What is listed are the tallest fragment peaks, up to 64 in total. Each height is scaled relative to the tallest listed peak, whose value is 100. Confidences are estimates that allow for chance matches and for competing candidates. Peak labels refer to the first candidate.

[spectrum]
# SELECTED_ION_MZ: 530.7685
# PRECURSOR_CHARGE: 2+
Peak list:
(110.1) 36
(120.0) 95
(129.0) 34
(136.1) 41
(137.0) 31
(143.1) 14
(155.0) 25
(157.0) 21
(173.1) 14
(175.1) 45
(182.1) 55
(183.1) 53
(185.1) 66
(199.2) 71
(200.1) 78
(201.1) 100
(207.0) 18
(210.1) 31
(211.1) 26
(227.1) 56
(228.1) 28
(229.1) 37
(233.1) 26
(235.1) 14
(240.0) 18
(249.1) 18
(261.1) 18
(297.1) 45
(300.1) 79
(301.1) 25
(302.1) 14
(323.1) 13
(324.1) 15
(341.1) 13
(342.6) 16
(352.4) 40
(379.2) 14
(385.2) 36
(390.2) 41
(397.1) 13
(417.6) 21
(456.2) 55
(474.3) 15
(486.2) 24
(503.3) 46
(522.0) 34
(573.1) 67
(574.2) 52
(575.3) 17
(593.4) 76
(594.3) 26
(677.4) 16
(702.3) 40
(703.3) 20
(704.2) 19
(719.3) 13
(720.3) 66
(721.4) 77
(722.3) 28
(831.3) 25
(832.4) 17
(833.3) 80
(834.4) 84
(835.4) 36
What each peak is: 120.0 -> imm(F), 185.1 -> y1, 200.1 -> a2, 210.1 -> b2-H2O, 228.1 -> b2, 300.1 -> y2, 323.1 -> b3-H2O, 324.1 -> b3-NH3, 341.1 -> b3, 397.1 -> y3-H2O, 486.2 -> y4, 522.0 -> parent-H2O²⁺, 573.1 -> y5, 720.3 -> y6, 833.3 -> y7
Possible sequences: {"QVLFSADDR(+10)": "99%"}
Modifications: a heavy SILAC label on R9
Formula: C39[13C]6H71N9[15N]4O16
Precursor mass error: +0.0 ppm
Explained intensity: 30%
Bonds covered: 6 of 8
Source protein: Fructose-bisphosphate aldolase C (ALDOC, P09972)
Location: 61-69
Species: Homo sapiens
Order not shown by the fragments: Q1-V2, A6-D7

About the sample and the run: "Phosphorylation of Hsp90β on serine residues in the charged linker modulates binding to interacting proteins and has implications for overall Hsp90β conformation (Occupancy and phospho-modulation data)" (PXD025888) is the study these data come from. Source organism: Homo sapiens. Run on Orbitrap Fusion. Fragment tolerance: 0.5 m/z.